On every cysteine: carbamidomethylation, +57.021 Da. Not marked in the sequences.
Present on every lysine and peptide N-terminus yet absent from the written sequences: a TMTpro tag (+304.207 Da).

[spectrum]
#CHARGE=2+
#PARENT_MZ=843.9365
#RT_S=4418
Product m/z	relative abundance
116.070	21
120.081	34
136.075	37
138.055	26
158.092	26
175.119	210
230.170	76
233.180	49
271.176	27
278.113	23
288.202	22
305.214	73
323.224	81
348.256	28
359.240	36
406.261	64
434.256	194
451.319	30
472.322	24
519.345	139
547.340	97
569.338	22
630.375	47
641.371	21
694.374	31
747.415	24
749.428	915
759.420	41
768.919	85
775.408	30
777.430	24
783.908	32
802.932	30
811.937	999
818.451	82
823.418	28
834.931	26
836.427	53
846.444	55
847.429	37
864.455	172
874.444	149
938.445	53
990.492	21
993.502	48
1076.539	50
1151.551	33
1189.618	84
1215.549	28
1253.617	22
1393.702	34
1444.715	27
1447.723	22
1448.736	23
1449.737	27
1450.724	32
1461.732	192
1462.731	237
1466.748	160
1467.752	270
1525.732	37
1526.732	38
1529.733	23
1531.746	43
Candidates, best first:
1) EIM(ox)EN(deam)YNIALR, 99%
Molecular formula: C67[13C]7H120N16[15N]2O24S | Theoretical neutral mass: 1685.8619 Da | Precursor mass error: -2.1 ppm | Bond coverage: 9 of 10 | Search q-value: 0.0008 | Observed mass: 1685.858 Da | Residues the ladder does not order: Y6-N7
Fragment annotation: 175.119 (y1), 288.202 (y2), 359.240 (y3), 472.322 (y4), 749.428 (y6), 864.455 (y7), 993.502 (y8), 1253.617 (y10), 434.256 (b1), 547.340 (b2), 694.374 (b3), 823.418 (b4), 938.445 (b5), 1215.549 (b7), 158.092 (y1-NH3), 271.176 (y2-NH3), 569.338 (y5-NH3), 847.429 (y7-NH3), 1076.539 (y9-CH4SO), 1189.618 (y10-CH4SO), 630.375 (b3-CH4SO), 759.420 (b4-CH4SO), 874.444 (b5-CH4SO), 1151.551 (b7-CH4SO), 406.261 (a1), 519.345 (a2), 811.937 (parent-CH4SO++), 834.931 (parent-H2O++), 136.075 (immonium Y), 305.214 (tag ion)

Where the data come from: The sample originates from Homo sapiens. Digestion protease: trypsin. Note that the data were acquired on Orbitrap Exploris 480 with HCD fragmentation.